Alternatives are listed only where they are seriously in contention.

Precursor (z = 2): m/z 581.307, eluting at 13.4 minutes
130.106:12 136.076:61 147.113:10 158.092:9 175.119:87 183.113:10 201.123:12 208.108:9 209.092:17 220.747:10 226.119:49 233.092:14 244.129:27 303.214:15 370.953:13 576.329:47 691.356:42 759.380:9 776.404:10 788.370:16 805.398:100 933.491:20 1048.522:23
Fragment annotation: 175.119 [y(1) +R], 303.214 [y(2) +K], 576.329 [y(4) +C(cam)L], 691.356 [y(5) +D], 805.398 [y(6) +N], 933.491 [y(7) +K], 1048.522 [y(8) +D], 158.092 [y(1)-NH3], 788.370 [y(6)-NH3], 201.123 [a(2)], 244.129 [int DK]
Suggested sequence: IDKNDC(cam)LKR
Confidence: firm, 99%
Formula: C47H84N16O16S
Calculated mass: 1160.5972 Da
Explained intensity: 64%
Cleavages seen: 7 of 8
Protein: Complement component C9 (C9, P48770)
Residues the ladder does not order: C6-L7

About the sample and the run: The sample derives from Equus caballus. Conditions of this sample: material: synovial fluid; health: healthy; collection: post mortem, abattoir; extract: ProteoMiner low-abundance protein enrichment, on-bead tryptic digest. Protease used: trypsin. Recorded on Q Exactive.